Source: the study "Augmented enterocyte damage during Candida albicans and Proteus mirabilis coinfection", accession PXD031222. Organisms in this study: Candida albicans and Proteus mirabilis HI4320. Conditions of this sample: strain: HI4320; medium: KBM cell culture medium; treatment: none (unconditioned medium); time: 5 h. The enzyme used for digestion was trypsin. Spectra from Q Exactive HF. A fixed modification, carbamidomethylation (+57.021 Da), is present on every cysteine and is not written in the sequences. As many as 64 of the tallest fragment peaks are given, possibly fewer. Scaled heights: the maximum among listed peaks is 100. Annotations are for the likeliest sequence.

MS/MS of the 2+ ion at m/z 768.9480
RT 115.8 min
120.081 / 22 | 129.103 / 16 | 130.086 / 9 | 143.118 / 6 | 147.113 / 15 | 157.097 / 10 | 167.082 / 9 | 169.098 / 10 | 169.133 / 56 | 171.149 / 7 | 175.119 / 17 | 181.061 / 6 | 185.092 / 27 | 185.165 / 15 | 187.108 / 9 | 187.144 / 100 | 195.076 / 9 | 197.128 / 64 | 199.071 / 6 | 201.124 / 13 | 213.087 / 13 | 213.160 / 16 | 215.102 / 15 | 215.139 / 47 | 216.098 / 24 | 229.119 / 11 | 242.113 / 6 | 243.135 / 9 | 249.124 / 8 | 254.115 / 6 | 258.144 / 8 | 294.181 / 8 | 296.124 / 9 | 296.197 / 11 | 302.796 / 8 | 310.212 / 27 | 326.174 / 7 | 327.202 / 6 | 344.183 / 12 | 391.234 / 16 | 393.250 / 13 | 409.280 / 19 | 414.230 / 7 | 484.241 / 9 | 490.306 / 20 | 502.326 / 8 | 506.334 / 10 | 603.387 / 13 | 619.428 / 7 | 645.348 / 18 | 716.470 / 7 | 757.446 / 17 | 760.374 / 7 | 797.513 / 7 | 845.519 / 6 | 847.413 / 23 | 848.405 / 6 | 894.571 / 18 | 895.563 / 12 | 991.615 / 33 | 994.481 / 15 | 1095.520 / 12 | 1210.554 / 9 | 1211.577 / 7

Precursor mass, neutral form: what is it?
Mass (neutral) 1535.881 Da, computed as (m/z − 1.00728) × 2.

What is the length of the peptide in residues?
14 residues long.

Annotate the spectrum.
y1 +K at 147.113 | y4 +LLE at 502.326 | y7 +PVV at 797.513 | y8 +P at 894.571 | y9 +P at 991.615 | b2 +TL at 215.139 | b3 +E at 344.183 | y1-H2O at 129.103 | y1-NH3 at 130.086 | y2-H2O at 258.144 | b2-H2O at 197.128 | b3-H2O at 326.174 | a2 at 187.144 | PPV internal at 294.181 | PVV internal at 296.197 | PPPV internal at 391.234 | PPVV internal at 393.250 | PVVL internal at 409.280 | PPPVV internal at 490.306 | PPVVL internal at 506.334 | PPPVVL internal at 603.387

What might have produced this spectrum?
- TLETTPPPVVLLEK [very high]